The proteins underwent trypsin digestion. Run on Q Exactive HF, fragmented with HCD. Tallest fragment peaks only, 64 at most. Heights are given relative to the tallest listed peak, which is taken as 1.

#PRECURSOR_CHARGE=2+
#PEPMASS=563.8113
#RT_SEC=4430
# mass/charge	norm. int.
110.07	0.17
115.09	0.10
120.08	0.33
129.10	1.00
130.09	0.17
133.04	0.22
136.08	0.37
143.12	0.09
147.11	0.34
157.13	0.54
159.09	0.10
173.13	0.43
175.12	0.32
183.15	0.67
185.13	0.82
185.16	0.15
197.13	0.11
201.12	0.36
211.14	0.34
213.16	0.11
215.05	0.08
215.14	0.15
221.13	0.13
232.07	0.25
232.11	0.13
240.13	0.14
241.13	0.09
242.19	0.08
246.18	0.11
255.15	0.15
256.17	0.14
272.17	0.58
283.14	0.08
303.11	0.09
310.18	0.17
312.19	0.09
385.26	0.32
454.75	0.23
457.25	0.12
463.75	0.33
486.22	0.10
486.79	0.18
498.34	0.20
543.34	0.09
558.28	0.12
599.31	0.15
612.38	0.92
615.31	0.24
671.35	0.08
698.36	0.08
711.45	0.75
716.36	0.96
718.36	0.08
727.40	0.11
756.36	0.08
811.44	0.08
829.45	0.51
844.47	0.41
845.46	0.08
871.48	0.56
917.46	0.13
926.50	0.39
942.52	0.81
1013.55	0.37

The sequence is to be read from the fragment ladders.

Precursor (2+) at m/z 563.8113: neutral mass 1125.608 Da.

y ions in order from the C-terminus, measured from water plus a proton (19.018):
y1 147.11: +128.09 = K
y2 310.18: +163.07 = Y
y3 457.25: +147.07 = F
y5 615.31: +158.06 = a gap, perhaps A + S, or G + T
y6 716.36: +101.05 = T
y7 829.45: +113.09 = L/I
y8 926.50: +97.05 = P
Subtract the last y ion from the whole peptide (MH+): 200.12 = a gap, perhaps L/I + S, or T + V

Putting the steps together: (200.12 Da)PLT(158.06 Da)FYK. This is not a full sequence. Mass does not tell L from I, so L stands for either.

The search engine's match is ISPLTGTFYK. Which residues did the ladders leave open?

IS accounts for the 200.12 gap (calc. 200.116).
GT accounts for the 158.06 gap (calc. 158.069).
Total: 1125.607 Da calculated, 1125.608 Da from the precursor.

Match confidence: 99%
Peak assignments:
- 120.08: imm F
- 129.10: y1-H2O
- 130.09: y1-NH3
- 136.08: imm Y
- 147.11: y1
- 173.13: a2
- 201.12: b2
- 310.18: y2
- 312.19: internal PLT
- 454.75: y8-H2O²⁺
- 457.25: y3
- 463.75: y8²⁺
- 615.31: y5
- 698.36: y6-H2O
- 716.36: y6
- 811.44: y7-H2O
- 829.45: y7
- 926.50: y8
Likely also present: LAAC(cam)VNIIPR, 2+, precursor 563.82. Ions: y1 175.12, b2 185.13, b3 256.17, y2 272.17, y3 385.26, y4 498.34, y5 612.38, y6 711.45, y7 871.48, y8 942.52, y9 1013.55